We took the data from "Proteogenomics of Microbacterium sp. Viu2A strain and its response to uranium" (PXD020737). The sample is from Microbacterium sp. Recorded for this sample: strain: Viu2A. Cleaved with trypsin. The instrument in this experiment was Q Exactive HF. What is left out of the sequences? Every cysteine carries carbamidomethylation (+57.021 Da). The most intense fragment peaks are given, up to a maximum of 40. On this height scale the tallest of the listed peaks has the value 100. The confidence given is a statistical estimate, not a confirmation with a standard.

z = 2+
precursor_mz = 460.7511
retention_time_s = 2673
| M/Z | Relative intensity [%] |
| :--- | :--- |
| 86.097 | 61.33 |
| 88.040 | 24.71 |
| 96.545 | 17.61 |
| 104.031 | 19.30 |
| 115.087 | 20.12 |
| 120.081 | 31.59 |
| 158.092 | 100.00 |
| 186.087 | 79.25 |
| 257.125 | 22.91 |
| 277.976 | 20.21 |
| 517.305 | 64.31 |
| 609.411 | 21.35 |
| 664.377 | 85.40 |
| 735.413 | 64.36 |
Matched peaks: 517.305 is y(5); 664.377 is y(6); 735.413 is y(7); 186.087 is b(2); 257.125 is b(3); 158.092 is a(2); 86.097 is imm. L/I; 120.081 is imm. F
Best candidate: NAAFAASLR, probable
Modifications: none | Monoisotopic mass: 919.4876 Da | Matched intensity: 81% | Precursor neutral mass: 919.488 Da